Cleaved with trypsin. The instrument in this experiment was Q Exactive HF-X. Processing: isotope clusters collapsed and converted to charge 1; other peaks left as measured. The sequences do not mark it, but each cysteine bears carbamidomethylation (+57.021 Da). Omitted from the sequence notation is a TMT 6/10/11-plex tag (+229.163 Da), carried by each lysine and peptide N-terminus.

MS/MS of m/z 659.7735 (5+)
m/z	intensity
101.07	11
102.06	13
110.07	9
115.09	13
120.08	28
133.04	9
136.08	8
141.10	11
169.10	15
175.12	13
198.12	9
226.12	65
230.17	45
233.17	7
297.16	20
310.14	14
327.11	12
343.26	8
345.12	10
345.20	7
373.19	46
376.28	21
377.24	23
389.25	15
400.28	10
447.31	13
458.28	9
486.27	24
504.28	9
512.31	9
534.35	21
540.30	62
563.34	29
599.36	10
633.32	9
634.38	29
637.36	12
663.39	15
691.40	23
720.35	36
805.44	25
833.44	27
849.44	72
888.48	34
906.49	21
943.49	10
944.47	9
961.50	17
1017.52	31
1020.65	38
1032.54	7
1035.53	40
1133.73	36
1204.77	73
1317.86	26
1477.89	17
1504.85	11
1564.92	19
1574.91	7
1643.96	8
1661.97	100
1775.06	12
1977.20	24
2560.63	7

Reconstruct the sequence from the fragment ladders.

Since the precursor at m/z 659.7735 has charge 5+, its neutral mass is 3293.831 Da.

y ladder, read from the C-terminal end, beginning with water plus a proton (19.018):
y1 376.28: +357.26 = K(+229.16)
y2 447.31: +71.03 = A
y3 534.35: +87.04 = S
y4 663.39: +129.04 = E
y5 1020.65: +357.26 = K(+229.16)
y6 1133.73: +113.08 = L/I
y7 1204.77: +71.04 = A
y8 1317.86: +113.09 = L/I
y9 1477.89: +160.03 = C(+57.02)
y10 1564.92: +87.03 = S
y11 1661.97: +97.05 = P
y12 1775.06: +113.09 = L/I
Step from the final y ion to the whole peptide (MH+): 1519.78 = an unread stretch

b series read N-terminus first; origin at a proton (1.007):
b1 343.26: +342.25 = L/I with the terminal +229.16
b2 400.28: +57.02 = G
b3 563.34: +163.06 = Y
b4 634.38: +71.04 = A
b5 691.40: +57.02 = G
b6 805.44: +114.04 = N
b7 906.49: +101.05 = T
b8 1035.53: +129.04 = E

Across the two ladders, b 1035.53 to the complement of y 1775.06: 485.26 = an unread stretch

What the steps support is LGYAGNTE<gap 485.26>LPSCLALKESAK; they leave the rest open. Read L as L or I.

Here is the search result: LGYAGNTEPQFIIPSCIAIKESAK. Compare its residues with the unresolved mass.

Gap 485.26 -> PQFI (485.264)
Peptide mass: 3293.830 Da (calculated).

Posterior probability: 99%
Fragment ions: y1 at 376.28, y2 at 447.31, y3 at 534.35, y4 at 663.39, y5 at 1020.65, y6 at 1133.73, y7 at 1204.77, y8 at 1317.86, y9 at 1477.89, y10 at 1564.92, y11 at 1661.97, y12 at 1775.06, b1 at 343.26, b2 at 400.28, b3 at 563.34, b4 at 634.38, b5 at 691.40, b6 at 805.44, b7 at 906.49, b8 at 1035.53, y11-H2O at 1643.96, b7-H2O at 888.48, b8-H2O at 1017.52, PQ-CO internal at 198.12, PQ internal at 226.12, PSC-H2O internal at 327.11, PSC internal at 345.12, PQF internal at 373.19, PQFI internal at 486.27, PQFII internal at 599.36, imm Q at 101.07, imm E at 102.06, imm F at 120.08, imm C(cam) at 133.04, imm Y at 136.08, intact tag at 230.17